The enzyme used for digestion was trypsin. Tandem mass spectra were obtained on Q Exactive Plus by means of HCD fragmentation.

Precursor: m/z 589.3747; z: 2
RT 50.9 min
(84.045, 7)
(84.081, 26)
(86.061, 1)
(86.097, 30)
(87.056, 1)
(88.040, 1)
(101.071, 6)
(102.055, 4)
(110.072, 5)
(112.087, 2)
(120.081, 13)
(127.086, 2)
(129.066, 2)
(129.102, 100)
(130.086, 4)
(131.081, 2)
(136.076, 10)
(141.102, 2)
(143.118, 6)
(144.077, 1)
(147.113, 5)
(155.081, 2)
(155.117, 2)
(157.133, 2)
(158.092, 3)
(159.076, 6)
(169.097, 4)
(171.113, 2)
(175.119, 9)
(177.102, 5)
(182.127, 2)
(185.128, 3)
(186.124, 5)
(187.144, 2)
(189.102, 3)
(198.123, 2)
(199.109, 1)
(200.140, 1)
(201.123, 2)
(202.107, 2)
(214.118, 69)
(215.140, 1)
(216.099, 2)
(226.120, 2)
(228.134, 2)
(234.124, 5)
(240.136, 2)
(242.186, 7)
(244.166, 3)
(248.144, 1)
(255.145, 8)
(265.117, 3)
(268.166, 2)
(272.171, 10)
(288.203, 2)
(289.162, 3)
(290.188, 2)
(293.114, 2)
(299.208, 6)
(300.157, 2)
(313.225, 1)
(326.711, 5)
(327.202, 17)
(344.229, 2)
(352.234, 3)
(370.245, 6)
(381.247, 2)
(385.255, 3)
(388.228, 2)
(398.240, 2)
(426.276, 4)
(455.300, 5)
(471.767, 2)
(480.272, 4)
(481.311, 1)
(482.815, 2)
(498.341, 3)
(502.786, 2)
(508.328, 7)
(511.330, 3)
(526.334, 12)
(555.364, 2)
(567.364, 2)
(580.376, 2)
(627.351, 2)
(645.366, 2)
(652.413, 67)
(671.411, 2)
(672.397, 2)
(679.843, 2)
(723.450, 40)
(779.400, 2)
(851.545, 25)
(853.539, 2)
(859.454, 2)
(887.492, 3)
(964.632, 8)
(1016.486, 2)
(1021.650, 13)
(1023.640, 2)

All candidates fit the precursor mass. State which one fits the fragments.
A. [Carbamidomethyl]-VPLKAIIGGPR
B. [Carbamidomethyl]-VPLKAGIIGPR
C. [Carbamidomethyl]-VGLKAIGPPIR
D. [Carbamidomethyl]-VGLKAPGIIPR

Which one? D, [Carbamidomethyl]-VGLKAPGIIPR.

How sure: very likely, 90%
Peak assignments: {"84.081": "imm(K-NH3)", "86.097": "imm(L/I)", "112.087": "imm(R-NH3)", "127.086": "int(PG-CO)", "129.102": "a1", "141.102": "int(AP-CO)", "143.118": "int(GL-CO)", "155.081": "int(PG)", "158.092": "y1-NH3", "169.097": "int(AP)", "171.113": "int(GL)", "175.119": "y1", "186.124": "a2", "200.140": "int(KA)", "214.118": "b2", "226.120": "int(APG)", "242.186": "int(LK)", "255.145": "y2-NH3", "268.166": "int(PGI)", "272.171": "y2", "299.208": "a3", "313.225": "int(LKA)", "326.711": "y6 2+", "327.202": "b3", "370.245": "int(GLKA)", "381.247": "int(PGII)", "385.255": "y3", "426.276": "y8 2+", "455.300": "b4", "481.311": "y4-NH3", "482.815": "y9 2+", "498.341": "y4", "508.328": "b5-H2O", "511.330": "y10 2+", "526.334": "b5", "555.364": "y5", "652.413": "y6", "723.450": "y7", "851.545": "y8", "964.632": "y9", "1021.650": "y10"}